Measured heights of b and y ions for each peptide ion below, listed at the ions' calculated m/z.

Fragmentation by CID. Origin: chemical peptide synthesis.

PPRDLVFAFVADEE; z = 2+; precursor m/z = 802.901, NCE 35
[277.103 2] "y2"
[392.130 3] "y3"
[413.235 2] "b7++"
[448.753 10] "b8++"
[463.167 7] "y4"
[466.241 5] "b4"
[522.287 28] "b9++"
[562.235 14] "y5"
[571.821 19] "b10++"
[579.325 5] "b5"
[607.340 7] "b11++"
[664.854 100] "b12++"
[678.393 24] "b6"
[709.304 12] "y6"
[729.375 33] "b13++"
[754.375 7] "y13++"
[780.341 9] "y7"
[825.462 16] "b7"
[896.499 34] "b8"
[927.409 5] "y8"
[1026.478 2] "y9"
[1043.567 34] "b9"
[1142.636 34] "b10"
[1213.673 12] "b11"
[1328.700 7] "b12"

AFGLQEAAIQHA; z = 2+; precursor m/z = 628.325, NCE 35
[219.113 13] "b2"
[227.114 19] "y2"
[276.134 34] "b3"
[355.172 14] "y3"
[370.190 3] "y7++"
[389.218 23] "b4"
[434.220 8] "y8++"
[468.257 75] "y4"
[490.762 10] "y9++"
[517.277 28] "b5"
[519.272 11] "y10++"
[539.294 71] "y5"
[583.801 41] "b11++"
[592.807 27] "y11++"
[610.331 95] "y6"
[646.320 18] "b6"
[717.357 27] "b7"
[739.373 88] "y7"
[788.394 50] "b8"
[867.432 100] "y8"
[901.478 30] "b9"
[980.516 10] "y9"
[1029.536 10] "b10"
[1037.537 48] "y10"

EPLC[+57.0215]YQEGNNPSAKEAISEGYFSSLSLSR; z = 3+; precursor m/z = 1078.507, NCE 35
[375.235 6] "y3"
[462.267 16] "y4"
[500.217 2] "b4"
[530.277 4] "y9++"
[558.788 5] "y10++"
[575.351 10] "y5"
[662.383 20] "y6"
[663.281 5] "b5"
[666.825 4] "y12++"
[723.367 2] "y13++"
[749.415 54] "y7"
[758.886 6] "y14++"
[791.339 9] "b6"
[794.857 4] "b14++"
[823.407 6] "y15++"
[859.378 10] "b15++"
[887.455 22] "y16++"
[894.896 4] "b16++"
[896.484 78] "y8"
[920.382 5] "b7"
[922.973 28] "y17++"
[951.439 26] "b17++"
[966.489 12] "y18++"
[977.403 9] "b8"
[994.955 8] "b18++"
[1015.015 73] "y19++"
[1059.547 48] "y9"
[1087.987 5] "b20++"
[1091.446 4] "b9"
[1116.568 84] "y10"
[1129.058 7] "y21++"
[1157.569 33] "y22++"
[1169.518 13] "b21++"
[1205.489 13] "b10"
[1222.090 46] "y23++"
[1243.052 7] "b22++"
[1245.611 27] "y11"
[1286.120 17] "y24++"
[1286.568 21] "b23++"
[1302.542 5] "b11"
[1330.084 5] "b24++"
[1332.643 100] "y12"
[1367.651 43] "y25++"
[1386.626 14] "b25++"
[1389.574 6] "b12"
[1445.727 32] "y13"
[1447.667 23] "y26++"
[1460.611 20] "b13"
[1486.685 10] "b27++"
[1504.209 5] "y27++"
[1516.764 16] "y14"
[1530.201 6] "b28++"
[1552.735 6] "y28++"
[1588.706 4] "b14"
[1645.807 6] "y15"
[1717.749 1] "b15"
[1788.786 1] "b16"
[1901.870 2] "b17"

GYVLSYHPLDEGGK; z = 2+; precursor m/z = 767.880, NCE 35
[221.092 1] "b2"
[261.156 6] "y3"
[320.160 17] "b3"
[358.185 3] "y7++"
[390.198 19] "y4"
[426.714 6] "y8++"
[433.245 4] "b4"
[505.225 10] "y5"
[508.246 6] "y9++"
[515.771 4] "b9++"
[520.277 4] "b5"
[551.762 20] "y10++"
[573.285 3] "b10++"
[608.304 45] "y11++"
[618.309 8] "y6"
[637.806 7] "b11++"
[657.838 36] "y12++"
[666.317 9] "b12++"
[683.340 9] "b6"
[694.828 16] "b13++"
[715.362 100] "y7"
[739.370 93] "y13++"
[820.399 49] "b7"
[852.421 57] "y8"
[917.452 5] "b8"
[1015.484 42] "y9"
[1030.536 22] "b9"
[1102.516 61] "y10"
[1145.563 37] "b10"
[1215.600 24] "y11"
[1274.605 16] "b11"
[1314.669 3] "y12"
[1331.627 4] "b12"
[1388.648 9] "b13"

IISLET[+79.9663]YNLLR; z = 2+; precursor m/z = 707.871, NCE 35
[227.175 13] "b2"
[288.203 18] "y2"
[314.207 11] "b3"
[339.700 1] "y5++"
[401.287 19] "y3"
[427.292 9] "b4"
[430.207 18] "y6++"
[494.729 9] "y7++"
[515.330 51] "y4"
[551.271 10] "y8++"
[556.334 13] "b5"
[594.787 100] "y9++"
[651.329 86] "y10++"
[678.393 36] "y5"
[737.348 2] "b6"
[859.407 27] "y6"
[900.411 13] "b7"
[988.450 34] "y7"
[1014.454 5] "b8"
[1101.534 16] "y8"
[1127.538 11] "b9"
[1188.566 84] "y9"
[1240.622 7] "b10"

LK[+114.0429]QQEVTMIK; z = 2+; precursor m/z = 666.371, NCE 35
[260.197 6] "y2"
[356.229 22] "b2"
[371.198 2] "b5++"
[391.237 10] "y3"
[471.256 3] "b7++"
[484.288 18] "b3"
[492.285 33] "y4"
[536.776 2] "b8++"
[591.353 16] "y5"
[593.318 2] "b9++"
[609.829 57] "y9++"
[612.346 5] "b4"
[720.396 14] "y6"
[741.389 7] "b5"
[840.457 15] "b6"
[848.455 28] "y7"
[941.505 10] "b7"
[976.513 100] "y8"
[1072.546 14] "b8"
[1185.630 20] "b9"

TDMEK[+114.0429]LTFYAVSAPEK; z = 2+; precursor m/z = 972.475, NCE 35
[348.122 3] "b3"
[373.208 69] "y3"
[432.727 1] "y8++"
[444.245 30] "y4"
[477.165 10] "b4"
[531.277 63] "y5"
[540.755 1] "b8++"
[556.785 2] "y10++"
[613.327 1] "y11++"
[622.287 1] "b9++"
[630.346 32] "y6"
[657.805 1] "b10++"
[701.383 61] "y7"
[707.340 3] "b11++"
[719.303 35] "b5"
[734.396 5] "y12++"
[750.856 1] "b12++"
[786.374 2] "b13++"
[832.387 56] "b6"
[834.901 15] "b14++"
[864.446 100] "y8"
[899.422 4] "b15++"
[921.951 9] "y15++"
[933.435 31] "b7"
[1011.515 51] "y9"
[1080.503 21] "b8"
[1112.562 100] "y10"
[1225.646 60] "y11"
[1243.566 13] "b9"
[1314.604 10] "b10"
[1413.672 16] "b11"
[1467.784 9] "y12"
[1500.704 7] "b12"
[1571.741 9] "b13"

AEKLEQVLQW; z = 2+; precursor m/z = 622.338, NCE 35
[201.087 4] "b2"
[205.097 41] "y1"
[329.182 6] "b3"
[333.156 29] "y2"
[350.187 1] "b6++"
[442.266 11] "b4"
[446.240 30] "y3"
[456.263 6] "b8++"
[520.293 49] "b9++"
[522.298 10] "y8++"
[545.308 21] "y4"
[571.309 28] "b5"
[586.819 4] "y9++"
[673.367 18] "y5"
[699.367 33] "b6"
[798.436 52] "b7"
[802.409 8] "y6"
[911.520 62] "b8"
[915.493 6] "y7"
[1039.578 100] "b9"
[1043.588 6] "y8"

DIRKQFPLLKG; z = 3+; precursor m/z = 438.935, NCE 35
[204.134 11] "y2"
[229.118 4] "b2"
[264.181 45] "y5++"
[317.218 11] "y3"
[321.190 13] "b5++"
[337.715 15] "y6++"
[385.219 13] "b3"
[394.724 100] "b6++"
[430.302 15] "y4"
[499.793 26] "b8++"
[513.314 23] "b4"
[527.355 100] "y5"
[543.843 26] "y9++"
[556.335 62] "b9++"
[620.382 13] "b10++"
[641.373 9] "b5"
[674.424 15] "y6"
[788.441 15] "b6"

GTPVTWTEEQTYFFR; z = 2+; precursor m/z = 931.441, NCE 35
[322.187 4] "y2"
[355.198 2] "b4"
[456.245 3] "b5"
[469.256 17] "y3"
[632.319 15] "y4"
[642.325 4] "b6"
[733.367 13] "y5"
[743.372 2] "b7"
[754.346 3] "y11++"
[852.407 100] "y13++"
[861.425 10] "y6"
[872.415 3] "b8"
[990.468 15] "y7"
[1001.457 3] "b9"
[1119.510 18] "y8"
[1129.516 5] "b10"
[1220.558 35] "y9"
[1230.564 6] "b11"
[1393.627 7] "b12"
[1406.638 19] "y10"
[1507.685 18] "y11"
[1540.695 4] "b13"
[1687.764 2] "b14"

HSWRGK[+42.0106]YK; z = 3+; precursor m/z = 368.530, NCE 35
[147.113 4] "y1"
[225.098 8] "b2"
[284.143 3] "b4++"
[310.176 4] "y2"
[347.206 2] "y5++"
[397.706 13] "b6++"
[411.178 1] "b3"
[440.245 21] "y6++"
[479.238 53] "b7++"
[480.282 2] "y3"
[483.761 100] "y7++"
[537.303 4] "y4"
[794.406 1] "b6"

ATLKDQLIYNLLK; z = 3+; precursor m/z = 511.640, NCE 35
[173.092 4] "b2"
[244.166 2] "y4++"
[260.197 3] "y2"
[286.176 1] "b3"
[325.697 8] "y5++"
[329.182 2] "b6++"
[373.281 3] "y3"
[382.239 31] "y6++"
[385.724 27] "b7++"
[414.271 2] "b4"
[438.781 6] "y7++"
[442.266 32] "b8++"
[487.324 11] "y4"
[502.811 18] "y8++"
[523.798 2] "b9++"
[529.298 1] "b5"
[560.324 2] "y9++"
[580.819 2] "b10++"
[624.372 10] "y10++"
[637.361 10] "b11++"
[650.387 100] "y5"
[657.357 22] "b6"
[680.914 74] "y11++"
[693.903 11] "b12++"
[731.437 4] "y12++"
[763.471 36] "y6"
[770.441 53] "b7"
[876.555 2] "y7"
[883.525 3] "b8"